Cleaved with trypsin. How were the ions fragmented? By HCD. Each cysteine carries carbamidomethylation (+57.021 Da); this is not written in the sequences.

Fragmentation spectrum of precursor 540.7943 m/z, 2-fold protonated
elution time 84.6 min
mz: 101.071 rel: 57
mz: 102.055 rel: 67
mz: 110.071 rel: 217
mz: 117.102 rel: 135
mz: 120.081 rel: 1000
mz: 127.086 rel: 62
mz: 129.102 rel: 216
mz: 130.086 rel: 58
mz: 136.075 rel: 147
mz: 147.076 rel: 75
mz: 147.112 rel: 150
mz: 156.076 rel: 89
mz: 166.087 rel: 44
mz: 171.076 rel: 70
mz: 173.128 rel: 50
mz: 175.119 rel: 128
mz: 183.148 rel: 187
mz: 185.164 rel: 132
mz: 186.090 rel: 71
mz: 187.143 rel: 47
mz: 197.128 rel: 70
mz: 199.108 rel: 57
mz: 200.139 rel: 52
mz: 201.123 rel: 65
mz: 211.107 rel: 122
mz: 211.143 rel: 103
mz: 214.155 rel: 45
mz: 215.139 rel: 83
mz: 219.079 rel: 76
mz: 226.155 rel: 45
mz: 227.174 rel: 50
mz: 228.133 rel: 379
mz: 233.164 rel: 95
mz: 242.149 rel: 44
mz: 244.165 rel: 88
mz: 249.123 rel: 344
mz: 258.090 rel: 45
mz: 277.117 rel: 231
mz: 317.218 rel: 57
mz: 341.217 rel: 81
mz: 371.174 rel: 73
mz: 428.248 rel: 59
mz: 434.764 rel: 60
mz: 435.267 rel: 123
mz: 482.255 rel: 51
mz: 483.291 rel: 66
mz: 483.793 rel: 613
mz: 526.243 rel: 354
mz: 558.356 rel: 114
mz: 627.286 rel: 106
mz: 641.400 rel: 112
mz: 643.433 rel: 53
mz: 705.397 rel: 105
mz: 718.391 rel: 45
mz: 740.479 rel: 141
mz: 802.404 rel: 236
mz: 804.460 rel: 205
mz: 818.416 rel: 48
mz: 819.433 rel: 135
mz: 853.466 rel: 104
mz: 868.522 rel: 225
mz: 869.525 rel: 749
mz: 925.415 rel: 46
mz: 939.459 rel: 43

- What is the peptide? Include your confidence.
  1. FEVM(+15.99)LQGIK | secure, 99%

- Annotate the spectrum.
  101.071 immonium Q, 102.055 immonium E, 120.081 immonium F, 129.102 y1-H2O, 130.086 y1-NH3, 147.112 y1, 249.123 a2, 277.117 b2, 317.218 y3, 428.248 y4-NH3, 558.356 y5, 641.400 y6-CH4SO, 705.397 y6, 804.460 y7

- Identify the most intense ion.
  The m/z 120.081 peak is immonium F, meaning the immonium ion of phenylalanine.

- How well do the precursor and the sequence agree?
  With a calculated m/z of 540.7915, the error comes to +5.1 ppm.